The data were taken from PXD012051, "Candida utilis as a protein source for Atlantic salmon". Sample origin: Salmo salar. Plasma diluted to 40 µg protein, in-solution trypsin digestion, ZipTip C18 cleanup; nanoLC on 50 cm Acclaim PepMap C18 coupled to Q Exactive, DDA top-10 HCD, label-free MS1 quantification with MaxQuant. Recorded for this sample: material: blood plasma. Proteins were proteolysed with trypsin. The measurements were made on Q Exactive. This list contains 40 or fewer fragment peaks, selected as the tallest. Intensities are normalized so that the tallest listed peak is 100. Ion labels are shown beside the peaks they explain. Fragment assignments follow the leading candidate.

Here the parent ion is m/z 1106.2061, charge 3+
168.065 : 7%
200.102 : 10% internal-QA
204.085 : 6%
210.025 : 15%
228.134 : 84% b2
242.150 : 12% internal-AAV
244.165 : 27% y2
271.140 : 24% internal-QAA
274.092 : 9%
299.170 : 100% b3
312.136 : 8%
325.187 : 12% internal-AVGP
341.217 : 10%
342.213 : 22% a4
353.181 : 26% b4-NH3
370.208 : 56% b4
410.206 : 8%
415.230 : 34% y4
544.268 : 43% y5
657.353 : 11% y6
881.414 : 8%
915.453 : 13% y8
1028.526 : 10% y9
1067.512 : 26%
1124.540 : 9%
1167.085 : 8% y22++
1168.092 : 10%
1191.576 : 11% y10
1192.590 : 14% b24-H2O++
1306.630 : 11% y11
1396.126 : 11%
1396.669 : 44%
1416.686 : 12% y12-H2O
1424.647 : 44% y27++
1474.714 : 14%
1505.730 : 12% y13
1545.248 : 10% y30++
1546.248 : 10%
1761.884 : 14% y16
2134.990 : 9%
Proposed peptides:
1. VQAAVGPMTESLGEGQGQAAKDYIEELQ(deam)GNPK, probability 85%
2. another sequence or form, probability 15%
Modified residues: deamidation on Q28; Chemical formula: C141H226N38O52S; Monoisotopic mass: 3315.5929 Da; Intensity explained: 75%; Bonds covered: 15 of 31; Protein match: Apolipoprotein A-II (apoa2, A0A1S3N7Q2); Protein positions: 51-82; Neutral mass: 3315.596 Da